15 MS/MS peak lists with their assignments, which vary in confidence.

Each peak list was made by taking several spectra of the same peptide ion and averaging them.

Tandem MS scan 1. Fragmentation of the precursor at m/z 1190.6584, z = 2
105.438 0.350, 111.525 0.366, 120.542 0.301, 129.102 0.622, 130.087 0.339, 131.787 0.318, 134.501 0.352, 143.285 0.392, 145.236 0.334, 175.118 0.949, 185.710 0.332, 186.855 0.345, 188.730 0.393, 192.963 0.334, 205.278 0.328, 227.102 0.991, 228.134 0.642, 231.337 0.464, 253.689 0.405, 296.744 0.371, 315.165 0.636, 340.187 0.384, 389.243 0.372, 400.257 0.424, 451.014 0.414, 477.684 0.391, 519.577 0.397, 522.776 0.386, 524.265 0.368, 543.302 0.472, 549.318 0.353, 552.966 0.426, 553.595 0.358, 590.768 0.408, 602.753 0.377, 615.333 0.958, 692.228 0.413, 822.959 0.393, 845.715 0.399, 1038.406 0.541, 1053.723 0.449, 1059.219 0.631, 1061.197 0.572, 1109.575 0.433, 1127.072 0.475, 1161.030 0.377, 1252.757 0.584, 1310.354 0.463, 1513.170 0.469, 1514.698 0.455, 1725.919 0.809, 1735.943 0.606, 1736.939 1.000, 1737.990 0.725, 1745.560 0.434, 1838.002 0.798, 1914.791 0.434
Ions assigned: y1 = 175.12 | y3 = 389.24 | b16 = 1735.94 | b16 iso1 = 1736.94
Best candidate: KFAQGLTLDNLVHLANQQLTR
Estimated probability: 0.60
Competing matches: -

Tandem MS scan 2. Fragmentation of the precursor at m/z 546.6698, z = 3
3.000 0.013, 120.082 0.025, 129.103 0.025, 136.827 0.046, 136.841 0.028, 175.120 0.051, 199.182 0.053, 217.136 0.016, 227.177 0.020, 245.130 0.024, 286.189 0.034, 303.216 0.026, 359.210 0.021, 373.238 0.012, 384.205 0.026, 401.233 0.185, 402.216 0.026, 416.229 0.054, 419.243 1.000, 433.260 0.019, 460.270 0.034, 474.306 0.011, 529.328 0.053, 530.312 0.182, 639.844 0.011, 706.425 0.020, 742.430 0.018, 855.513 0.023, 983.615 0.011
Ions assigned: y1 = 175.12 | a2 = 199.18 | b2 = 227.18 | y2-NH3 = 245.13 | y4 = 416.23 | y13++ = 706.43 | y7 = 742.43 | y8 = 855.51 | y9 = 983.62
Best candidate: IILDSIKLNLVPGSR
Estimated probability: 0.90
Competing matches: -
Share of listed intensity explained: 13%
Order not shown by the fragments: L3-I6, N9-V11, P12-S14

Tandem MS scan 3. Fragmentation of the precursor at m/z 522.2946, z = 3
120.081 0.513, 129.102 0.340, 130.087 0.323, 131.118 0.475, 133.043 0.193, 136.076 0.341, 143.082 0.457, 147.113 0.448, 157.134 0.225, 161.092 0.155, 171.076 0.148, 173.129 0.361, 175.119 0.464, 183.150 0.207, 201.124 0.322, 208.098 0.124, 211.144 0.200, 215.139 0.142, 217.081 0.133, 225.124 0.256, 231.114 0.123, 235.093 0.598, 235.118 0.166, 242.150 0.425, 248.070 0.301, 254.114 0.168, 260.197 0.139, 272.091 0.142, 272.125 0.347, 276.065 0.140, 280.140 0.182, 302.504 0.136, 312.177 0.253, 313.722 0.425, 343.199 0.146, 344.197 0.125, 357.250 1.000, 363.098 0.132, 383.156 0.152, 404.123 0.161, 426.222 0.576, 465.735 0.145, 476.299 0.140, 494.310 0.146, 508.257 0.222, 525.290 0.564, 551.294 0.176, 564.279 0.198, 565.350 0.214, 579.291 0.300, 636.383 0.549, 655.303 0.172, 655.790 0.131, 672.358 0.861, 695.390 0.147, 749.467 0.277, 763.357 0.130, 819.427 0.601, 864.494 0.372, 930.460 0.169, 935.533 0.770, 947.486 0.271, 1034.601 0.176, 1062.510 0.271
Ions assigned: y1-H2O = 129.10 | y1-NH3 = 130.09 | y1 = 147.11 | b2-NH3 = 225.12 | b2 = 242.15 | y2 = 260.20 | AAH internal = 280.14 | b3 = 343.20 | y3 = 357.25 | y4-H2O = 476.30 | y4 = 494.31 | y5 = 565.35 | y6 = 636.38 | y7 = 749.47 | y8 = 864.49 | y9 = 935.53 | y10 = 1034.60
Best candidate: IQTSTVADLAAHPLK
Estimated probability: 0.99
Competing matches: -
Share of listed intensity explained: 32%
Order not shown by the fragments: I1-Q2, S4-T5

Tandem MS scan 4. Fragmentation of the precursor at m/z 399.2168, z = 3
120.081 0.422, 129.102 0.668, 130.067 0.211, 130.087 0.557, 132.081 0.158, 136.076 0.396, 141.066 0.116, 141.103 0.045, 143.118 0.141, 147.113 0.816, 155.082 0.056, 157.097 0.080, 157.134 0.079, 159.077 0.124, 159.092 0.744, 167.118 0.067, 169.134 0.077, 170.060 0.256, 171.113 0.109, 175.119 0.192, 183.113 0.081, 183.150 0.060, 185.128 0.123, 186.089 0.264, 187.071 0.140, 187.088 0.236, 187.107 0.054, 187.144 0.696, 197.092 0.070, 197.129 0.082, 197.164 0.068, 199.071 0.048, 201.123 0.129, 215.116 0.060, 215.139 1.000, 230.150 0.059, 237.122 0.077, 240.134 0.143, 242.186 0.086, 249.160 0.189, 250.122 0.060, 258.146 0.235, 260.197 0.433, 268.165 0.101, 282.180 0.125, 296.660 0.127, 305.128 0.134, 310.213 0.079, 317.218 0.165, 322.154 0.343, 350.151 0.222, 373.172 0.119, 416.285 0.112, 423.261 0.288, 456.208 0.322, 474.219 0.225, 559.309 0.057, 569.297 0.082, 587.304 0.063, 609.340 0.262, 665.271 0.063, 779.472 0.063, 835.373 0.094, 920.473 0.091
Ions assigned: y1-H2O = 129.10 | y1-NH3 = 130.09 | imm. Y = 136.08 | y1 = 147.11 | imm. W = 159.09 | b3++ = 187.09 | TL-CO internal = 187.14 | TL-H2O internal = 197.13 | TL internal = 215.14 | a2 = 230.15 | b2-H2O = 240.13 | y2-H2O = 242.19 | b2 = 258.15 | y2 = 260.20 | y4-NH3++ = 296.66 | WY-CO internal = 322.15 | WY internal = 350.15 | b3 = 373.17 | y3 = 423.26 | b4-H2O = 456.21 | b4 = 474.22 | a5 = 559.31 | b5-H2O = 569.30 | b5 = 587.30 | y4 = 609.34
Best candidate: KEDTLWYLK
Estimated probability: 0.99
Competing matches: -
Share of listed intensity explained: 64%
Order not shown by the fragments: K1-E2

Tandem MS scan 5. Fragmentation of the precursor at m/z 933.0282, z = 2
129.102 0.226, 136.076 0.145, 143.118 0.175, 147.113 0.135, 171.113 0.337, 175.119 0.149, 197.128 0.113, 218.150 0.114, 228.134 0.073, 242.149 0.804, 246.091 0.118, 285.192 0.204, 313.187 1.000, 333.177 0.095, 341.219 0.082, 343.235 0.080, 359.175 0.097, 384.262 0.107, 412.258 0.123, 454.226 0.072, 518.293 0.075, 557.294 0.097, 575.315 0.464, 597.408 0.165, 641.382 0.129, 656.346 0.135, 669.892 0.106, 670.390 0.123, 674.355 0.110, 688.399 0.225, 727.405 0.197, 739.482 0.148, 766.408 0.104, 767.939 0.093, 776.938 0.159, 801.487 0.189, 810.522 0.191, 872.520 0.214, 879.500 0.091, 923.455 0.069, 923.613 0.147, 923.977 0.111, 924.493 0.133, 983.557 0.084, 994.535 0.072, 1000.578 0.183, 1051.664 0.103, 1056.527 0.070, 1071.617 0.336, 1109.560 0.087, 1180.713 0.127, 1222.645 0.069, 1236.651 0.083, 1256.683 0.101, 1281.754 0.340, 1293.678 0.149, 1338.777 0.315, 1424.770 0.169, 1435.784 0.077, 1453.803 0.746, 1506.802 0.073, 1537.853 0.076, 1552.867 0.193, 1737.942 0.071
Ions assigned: y1 = 175.12 | y3-NH3 = 384.26 | y5 = 597.41 | b13-H2O++ = 674.36 | y7 = 739.48 | y8 = 810.52 | y9 = 923.61 | y10 = 1051.66 | b10-NH3 = 1109.56 | y11 = 1180.71
Best candidate: KAEINEEQLAAAPVIIR
Estimated probability: 0.90
Competing matches: -
Share of listed intensity explained: 12%
Order not shown by the fragments: K1-E6, P13-I16

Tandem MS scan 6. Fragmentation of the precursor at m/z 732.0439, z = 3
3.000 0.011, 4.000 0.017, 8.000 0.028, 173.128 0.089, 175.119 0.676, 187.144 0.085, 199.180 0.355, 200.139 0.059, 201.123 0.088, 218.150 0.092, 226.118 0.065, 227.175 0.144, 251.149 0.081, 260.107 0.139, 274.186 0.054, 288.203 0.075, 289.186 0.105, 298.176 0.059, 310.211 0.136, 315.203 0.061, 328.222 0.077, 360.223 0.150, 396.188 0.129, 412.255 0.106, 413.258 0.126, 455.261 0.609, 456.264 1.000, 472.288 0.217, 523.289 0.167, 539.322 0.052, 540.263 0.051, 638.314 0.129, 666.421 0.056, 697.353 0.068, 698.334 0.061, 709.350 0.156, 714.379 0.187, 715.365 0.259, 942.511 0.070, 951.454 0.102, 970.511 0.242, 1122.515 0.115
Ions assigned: a2 = 199.18 | y2-H2O = 200.14 | y2-NH3 = 201.12 | y2 = 218.15 | b2 = 227.18 | y3 = 289.19 | b3-H2O = 310.21 | b3 = 328.22 | y4 = 360.22 | y5 = 523.29 | y6 = 638.31 | b7-H2O = 666.42 | y7 = 709.35 | y10 = 951.45 | y12 = 1122.52
Best candidate: IITIGSVVGTMGNGGQAN[Deamidated]YAAAK
Estimated probability: 0.90
Competing matches: -
Share of listed intensity explained: 29%
Order not shown by the fragments: I4-M11, G12-N13, G14-Q16, A22-K23

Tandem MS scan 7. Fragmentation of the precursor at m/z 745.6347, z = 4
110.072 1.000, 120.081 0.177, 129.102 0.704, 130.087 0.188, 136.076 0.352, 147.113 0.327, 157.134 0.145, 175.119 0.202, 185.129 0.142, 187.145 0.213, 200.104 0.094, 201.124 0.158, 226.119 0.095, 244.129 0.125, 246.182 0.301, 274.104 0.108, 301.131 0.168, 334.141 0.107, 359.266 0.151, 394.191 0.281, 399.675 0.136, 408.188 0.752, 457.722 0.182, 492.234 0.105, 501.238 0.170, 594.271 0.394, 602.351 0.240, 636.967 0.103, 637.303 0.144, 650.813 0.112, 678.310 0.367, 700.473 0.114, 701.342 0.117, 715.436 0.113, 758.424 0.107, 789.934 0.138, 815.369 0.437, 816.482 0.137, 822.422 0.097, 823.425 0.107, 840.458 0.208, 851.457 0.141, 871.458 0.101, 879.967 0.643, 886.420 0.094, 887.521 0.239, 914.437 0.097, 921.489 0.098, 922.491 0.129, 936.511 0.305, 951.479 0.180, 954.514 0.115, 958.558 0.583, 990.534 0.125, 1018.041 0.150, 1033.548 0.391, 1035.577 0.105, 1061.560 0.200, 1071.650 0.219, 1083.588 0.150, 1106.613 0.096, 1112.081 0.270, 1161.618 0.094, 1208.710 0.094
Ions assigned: imm. H = 110.07 | y1-H2O = 129.10 | y1-NH3 = 130.09 | imm. Y = 136.08 | y1 = 147.11 | LA-CO internal = 157.13 | LA internal = 185.13 | QA internal = 200.10 | b2-H2O = 226.12 | b2 = 244.13 | y2 = 246.18 | SAD internal = 274.10 | YH internal = 301.13 | y3 = 359.27 | b7-NH3++ = 399.68 | b7++ = 408.19 | b8++ = 457.72 | b9-H2O++ = 492.23 | b9++ = 501.24 | b11++ = 594.27 | y6 = 602.35 | b18+++ = 636.97 | b18+++ iso1 = 637.30 | b12++ = 650.81 | b6 = 678.31 | b13++ = 701.34 | y7 = 715.44 | y16++ = 789.93 | b7 = 815.37 | y8 = 816.48 | y17++ = 840.46 | b17++ = 886.42 | y9 = 887.52 | b8 = 914.44 | y19++ = 954.51 | y10 = 958.56 | y21++ = 1033.55 | y11 = 1071.65 | y12 = 1208.71
Best candidate: KDGVDYHVSADLTGQANHLAATIGADIVK
Estimated probability: 0.99
Competing matches: -
Share of listed intensity explained: 69%
Order not shown by the fragments: K1-D2, G3-Y6, G14-N17, G24-D26

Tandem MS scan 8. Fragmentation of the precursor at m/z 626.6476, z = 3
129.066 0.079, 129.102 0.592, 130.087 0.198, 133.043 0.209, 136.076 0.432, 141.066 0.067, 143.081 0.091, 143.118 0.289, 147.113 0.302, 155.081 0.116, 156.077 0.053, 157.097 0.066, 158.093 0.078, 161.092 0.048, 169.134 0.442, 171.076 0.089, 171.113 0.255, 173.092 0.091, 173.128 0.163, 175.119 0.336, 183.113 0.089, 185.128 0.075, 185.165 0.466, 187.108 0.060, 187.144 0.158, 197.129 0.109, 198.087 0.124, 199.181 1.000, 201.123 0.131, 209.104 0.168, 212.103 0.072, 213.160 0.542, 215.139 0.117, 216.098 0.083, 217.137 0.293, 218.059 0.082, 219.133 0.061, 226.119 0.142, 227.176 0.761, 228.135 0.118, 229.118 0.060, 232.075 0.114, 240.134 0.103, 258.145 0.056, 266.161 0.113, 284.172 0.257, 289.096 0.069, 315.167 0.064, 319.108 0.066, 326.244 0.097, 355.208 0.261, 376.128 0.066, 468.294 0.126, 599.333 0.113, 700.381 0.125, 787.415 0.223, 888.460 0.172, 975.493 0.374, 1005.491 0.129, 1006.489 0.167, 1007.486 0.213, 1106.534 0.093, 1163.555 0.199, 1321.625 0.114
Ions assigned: y1-H2O = 129.10 | y1-NH3 = 130.09 | imm. C(cam) = 133.04 | y1 = 147.11 | GTG-H2O internal = 198.09 | a2 = 199.18 | GTG internal = 216.10 | b2 = 227.18 | y2-H2O = 266.16 | y2 = 284.17 | AC[Carbamidomethyl]G internal = 289.10 | C[Carbamidomethyl]GT internal = 319.11 | b3 = 326.24 | y3 = 355.21 | C[Carbamidomethyl]GTG internal = 376.13 | y4 = 468.29 | y5 = 599.33 | y6 = 700.38 | y7 = 787.42 | y8 = 888.46 | y9 = 975.49 | y10 = 1106.53 | y11 = 1163.56 | y13 = 1321.63
Best candidate: ILVAC[Carbamidomethyl]GTGMSTSTMIAHK
Estimated probability: 0.99
Competing matches: -
Share of listed intensity explained: 48%
Order not shown by the fragments: A4-C5, G6-T7

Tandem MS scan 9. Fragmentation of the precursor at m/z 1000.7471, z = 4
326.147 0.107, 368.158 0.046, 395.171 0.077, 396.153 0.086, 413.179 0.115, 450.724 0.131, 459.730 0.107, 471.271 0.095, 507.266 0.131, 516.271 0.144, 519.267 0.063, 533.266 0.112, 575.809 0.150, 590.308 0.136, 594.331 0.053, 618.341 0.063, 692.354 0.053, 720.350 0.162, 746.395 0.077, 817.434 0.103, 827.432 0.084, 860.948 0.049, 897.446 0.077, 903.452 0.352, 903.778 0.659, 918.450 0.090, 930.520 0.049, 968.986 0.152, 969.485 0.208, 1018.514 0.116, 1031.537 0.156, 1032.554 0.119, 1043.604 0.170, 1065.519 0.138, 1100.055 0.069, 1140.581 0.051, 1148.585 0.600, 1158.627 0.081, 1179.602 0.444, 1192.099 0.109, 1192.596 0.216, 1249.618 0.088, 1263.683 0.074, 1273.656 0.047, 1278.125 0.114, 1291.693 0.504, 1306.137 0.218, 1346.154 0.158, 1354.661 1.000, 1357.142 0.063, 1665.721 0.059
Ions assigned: b8-H2O++ = 450.72 | b8++ = 459.73 | y4 = 471.27 | b9-H2O++ = 507.27 | b9++ = 516.27 | y5 = 618.34 | a6 = 692.35 | b6 = 720.35 | y6 = 746.40 | y7 = 817.43 | y14++ = 860.95 | y24+++ = 903.78 | b8 = 918.45 | y8 = 930.52 | y16++ = 968.99 | y16++ iso1 = 969.49 | y17++ = 1018.51 | b9 = 1031.54 | b9 iso1 = 1032.55 | y9 = 1043.60 | y18++ = 1100.06 | b21++ = 1140.58 | y19++ = 1148.59 | y10 = 1158.63 | y20++ = 1192.10 | y20++ iso1 = 1192.60 | y21++ = 1249.62 | a11 = 1263.68 | y11 = 1273.66 | y22++ = 1278.13 | b11 = 1291.69 | y24-H2O++ = 1346.15
Best candidate: IPAWDHPTLFIPGGN[Deamidated]SPYVSEQYRDDLLAQFPQAR
Estimated probability: 0.99
Competing matches: -
Share of listed intensity explained: 59%
Order not shown by the fragments: I1-H6, P7-T8, F10-I11, P12-G13, S20-E21, Q22-R24, P32-R35

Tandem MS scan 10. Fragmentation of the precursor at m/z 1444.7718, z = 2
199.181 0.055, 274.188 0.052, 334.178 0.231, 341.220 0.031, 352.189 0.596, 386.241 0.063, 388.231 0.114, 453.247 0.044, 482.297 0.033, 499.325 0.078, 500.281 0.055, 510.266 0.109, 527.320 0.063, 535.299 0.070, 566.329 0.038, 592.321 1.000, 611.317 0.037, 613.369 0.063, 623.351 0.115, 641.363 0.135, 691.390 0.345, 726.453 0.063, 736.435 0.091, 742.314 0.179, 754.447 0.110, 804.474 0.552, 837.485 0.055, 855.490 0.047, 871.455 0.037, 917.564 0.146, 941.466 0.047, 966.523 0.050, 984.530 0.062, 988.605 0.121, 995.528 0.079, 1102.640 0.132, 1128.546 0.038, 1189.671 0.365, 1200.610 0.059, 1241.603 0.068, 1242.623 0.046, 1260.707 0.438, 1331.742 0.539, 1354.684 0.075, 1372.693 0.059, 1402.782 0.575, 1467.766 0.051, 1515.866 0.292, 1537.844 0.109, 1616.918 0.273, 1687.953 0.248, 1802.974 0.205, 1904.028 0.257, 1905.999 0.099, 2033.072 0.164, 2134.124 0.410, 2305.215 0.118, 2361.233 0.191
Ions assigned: a2 = 199.18 | y2 = 274.19 | y3 = 388.23 | a6 = 499.33 | b6 = 527.32 | y4 = 535.30 | b7-H2O = 566.33 | y5 = 592.32 | a8 = 613.37 | b8-H2O = 623.35 | b8 = 641.36 | y6 = 691.39 | a9 = 726.45 | b9-H2O = 736.44 | b9 = 754.45 | y7 = 804.47 | b10-H2O = 837.49 | b10 = 855.49 | y8 = 917.56 | b11-H2O = 966.52 | b11 = 984.53 | y9 = 988.61 | b13 = 1200.61 | b15-H2O = 1354.68 | b15 = 1372.69 | b16-H2O = 1467.77 | y23 = 2305.22
Best candidate: IIGSGVGGITETDATLAAASN[Deamidated]AILVGFNVR
Estimated probability: 0.99
Competing matches: -
Share of listed intensity explained: 39%
Order not shown by the fragments: I1-V6, T12-D13, A14-T15, L16-N21, V29-R30

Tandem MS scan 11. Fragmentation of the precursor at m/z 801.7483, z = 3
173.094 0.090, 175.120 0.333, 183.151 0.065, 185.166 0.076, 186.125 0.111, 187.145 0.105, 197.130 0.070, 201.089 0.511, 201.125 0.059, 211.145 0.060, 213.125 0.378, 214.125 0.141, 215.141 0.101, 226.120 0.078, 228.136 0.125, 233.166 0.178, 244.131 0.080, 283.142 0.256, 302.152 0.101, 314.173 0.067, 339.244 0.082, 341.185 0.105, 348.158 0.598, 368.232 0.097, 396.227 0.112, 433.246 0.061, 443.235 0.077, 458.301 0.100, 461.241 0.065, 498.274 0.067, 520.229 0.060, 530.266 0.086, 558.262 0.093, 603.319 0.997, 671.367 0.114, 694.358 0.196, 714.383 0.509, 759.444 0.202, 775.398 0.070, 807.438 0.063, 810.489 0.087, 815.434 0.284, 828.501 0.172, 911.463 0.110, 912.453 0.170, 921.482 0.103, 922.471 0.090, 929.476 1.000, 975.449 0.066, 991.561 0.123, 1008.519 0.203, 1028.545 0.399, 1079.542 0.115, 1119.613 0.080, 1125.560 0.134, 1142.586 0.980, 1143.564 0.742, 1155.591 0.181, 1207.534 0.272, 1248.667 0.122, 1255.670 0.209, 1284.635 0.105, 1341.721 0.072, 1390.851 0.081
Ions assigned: y1 = 175.12 | b4-NH3++ = 233.17 | y7++ = 461.24 | y4-NH3 = 530.27 | y5 = 694.36 | y6 = 807.44 | b8-H2O = 810.49 | b8 = 828.50 | y7 = 921.48 | y7 iso1 = 922.47 | b9 = 991.56 | y8 = 1008.52 | b10 = 1119.61 | y9 = 1155.59 | b11 = 1248.67 | y10 = 1284.64
Best candidate: IRVIGSTTYQEFSNIFEKDR
Estimated probability: 0.90
Competing matches: -
Share of listed intensity explained: 17%
Order not shown by the fragments: I1-T8, F16-D19

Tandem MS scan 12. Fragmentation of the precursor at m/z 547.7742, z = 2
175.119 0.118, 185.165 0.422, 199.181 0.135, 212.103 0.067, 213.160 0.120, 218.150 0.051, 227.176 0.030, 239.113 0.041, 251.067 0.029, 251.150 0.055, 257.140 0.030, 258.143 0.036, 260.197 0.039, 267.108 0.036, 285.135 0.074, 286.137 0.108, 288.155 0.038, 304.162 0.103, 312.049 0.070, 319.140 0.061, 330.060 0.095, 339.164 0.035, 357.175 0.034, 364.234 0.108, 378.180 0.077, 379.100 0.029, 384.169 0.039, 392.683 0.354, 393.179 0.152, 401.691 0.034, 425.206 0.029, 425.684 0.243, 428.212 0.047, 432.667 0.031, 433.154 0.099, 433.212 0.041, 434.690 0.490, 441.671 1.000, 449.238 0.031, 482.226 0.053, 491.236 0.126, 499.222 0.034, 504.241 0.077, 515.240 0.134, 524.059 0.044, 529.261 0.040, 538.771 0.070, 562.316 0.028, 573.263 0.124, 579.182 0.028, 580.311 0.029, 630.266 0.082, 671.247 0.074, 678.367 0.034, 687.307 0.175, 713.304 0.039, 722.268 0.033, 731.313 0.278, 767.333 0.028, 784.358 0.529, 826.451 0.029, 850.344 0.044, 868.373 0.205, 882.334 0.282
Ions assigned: a2 = 199.18 | y2 = 218.15 | b2 = 227.18 | b3 = 364.23 | y3 = 378.18 | y7-H2O++ = 425.68 | y7++ = 434.69 | y8-H2O++ = 482.23 | y8++ = 491.24 | y4 = 515.24 | precursor-H2O++ = 538.77 | b5 = 580.31 | y5 = 630.27 | y6-H2O = 713.30 | y6 = 731.31 | y7 = 868.37
Best candidate: ILHTDHC[Carbamidomethyl]AK
Estimated probability: 0.99
Competing matches: -
Share of listed intensity explained: 30%
Order not shown by the fragments: A8-K9

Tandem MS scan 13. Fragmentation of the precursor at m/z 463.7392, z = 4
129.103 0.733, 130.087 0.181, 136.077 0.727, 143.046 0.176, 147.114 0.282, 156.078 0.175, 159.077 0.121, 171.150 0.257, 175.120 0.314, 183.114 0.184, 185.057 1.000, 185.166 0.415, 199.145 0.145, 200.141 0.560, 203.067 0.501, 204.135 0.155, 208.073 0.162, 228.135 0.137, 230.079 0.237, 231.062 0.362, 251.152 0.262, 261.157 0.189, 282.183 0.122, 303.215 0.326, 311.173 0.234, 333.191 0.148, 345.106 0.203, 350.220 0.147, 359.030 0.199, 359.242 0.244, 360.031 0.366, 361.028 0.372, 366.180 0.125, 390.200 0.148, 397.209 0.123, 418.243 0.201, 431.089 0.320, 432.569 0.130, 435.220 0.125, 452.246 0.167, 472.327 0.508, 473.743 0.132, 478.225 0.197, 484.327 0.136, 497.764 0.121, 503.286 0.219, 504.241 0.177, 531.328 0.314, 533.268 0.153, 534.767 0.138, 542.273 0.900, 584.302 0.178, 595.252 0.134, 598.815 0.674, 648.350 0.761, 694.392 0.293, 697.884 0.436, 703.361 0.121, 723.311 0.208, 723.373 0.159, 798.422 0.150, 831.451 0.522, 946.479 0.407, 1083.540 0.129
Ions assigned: no assignments
Best candidate: no confident match

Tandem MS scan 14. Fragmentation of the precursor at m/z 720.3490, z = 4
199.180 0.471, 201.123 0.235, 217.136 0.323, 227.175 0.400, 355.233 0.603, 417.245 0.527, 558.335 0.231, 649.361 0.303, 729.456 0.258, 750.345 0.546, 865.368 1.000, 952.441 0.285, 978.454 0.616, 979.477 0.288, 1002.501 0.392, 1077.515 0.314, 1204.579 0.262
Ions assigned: a2 = 199.18 | LS internal = 201.12 | b2 = 227.18 | b3 = 355.23 | y3 = 417.25 | y6 = 750.35 | y7 = 865.37 | y8 = 978.45 | y9 = 1077.52
Best candidate: IIQIC[Carbamidomethyl]GGLSDREMEAQVLDSMDLER
Estimated probability: 0.90
Competing matches: -
Share of listed intensity explained: 67%
Order not shown by the fragments: I4-Q16, S20-D22, L23-R25

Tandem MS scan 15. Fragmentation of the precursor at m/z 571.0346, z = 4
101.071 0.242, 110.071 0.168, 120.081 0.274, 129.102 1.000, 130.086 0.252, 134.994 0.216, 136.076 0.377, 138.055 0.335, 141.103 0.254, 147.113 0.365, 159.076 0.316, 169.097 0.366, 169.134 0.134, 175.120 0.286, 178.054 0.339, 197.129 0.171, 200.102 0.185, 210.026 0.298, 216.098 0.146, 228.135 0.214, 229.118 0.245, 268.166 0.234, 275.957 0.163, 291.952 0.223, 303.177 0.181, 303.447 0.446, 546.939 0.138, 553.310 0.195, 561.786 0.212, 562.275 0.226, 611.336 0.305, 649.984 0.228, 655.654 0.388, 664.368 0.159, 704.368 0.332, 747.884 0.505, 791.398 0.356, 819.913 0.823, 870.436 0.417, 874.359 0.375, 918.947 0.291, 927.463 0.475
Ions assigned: imm. Q = 101.07 | imm. Y = 136.08 | y1 = 175.12 | b2 = 229.12 | y3 = 303.18 | y15+++ = 546.94 | y10++ = 611.34 | y12++ = 704.37 | y13++ = 747.88 | y14++ = 791.40 | y15++ = 819.91 | y16++ = 870.44 | y17-NH3++ = 918.95 | y17++ = 927.46
Best candidate: IN[Deamidated]AQNTGSSGEYREQITKGAR
Estimated probability: 0.90
Competing matches: INAQN[Deamidated]TGSSGEYREQITKGAR 0.10
The site of the modification is ambiguous.
Share of listed intensity explained: 39%
Order not shown by the fragments: I1-N2, A3-Q4, G10-E11, Y12-K18, G19-A20

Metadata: Sample from Escherichia coli. Fragmentation: HCD.